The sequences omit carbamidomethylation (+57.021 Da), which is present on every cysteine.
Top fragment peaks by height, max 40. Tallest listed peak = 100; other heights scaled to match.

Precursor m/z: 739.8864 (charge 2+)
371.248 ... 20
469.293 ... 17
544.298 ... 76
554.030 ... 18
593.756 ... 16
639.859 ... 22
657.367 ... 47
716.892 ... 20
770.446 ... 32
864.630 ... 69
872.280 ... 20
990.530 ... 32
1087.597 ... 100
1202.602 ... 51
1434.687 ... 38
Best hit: LYDPGYLNTAPVR (prob. 0.90)
Modified residues: none; Chemical formula: C68H103N17O20; Monoisotopic mass: 1477.7565 Da; Intensity explained: 58%; Bonds covered: 5 of 12; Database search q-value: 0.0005; Observed mass: 1477.758 Da; Order not fixed by the main ion series: L1-Y2, G5-Y6, N8-R13
Explained peaks:
y10²⁺ 544.30
y6 657.37
y7 770.45
y9 990.53
y10 1087.60
y11 1202.60

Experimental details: organism=Arabidopsis thaliana. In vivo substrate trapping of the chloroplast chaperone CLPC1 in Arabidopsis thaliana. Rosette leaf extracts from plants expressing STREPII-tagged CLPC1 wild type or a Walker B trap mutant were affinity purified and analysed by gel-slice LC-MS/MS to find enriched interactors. The sample: material: rosette leaf, StrepTactin affinity eluate. The digesting enzyme was trypsin. MS/MS acquired on Q Exactive.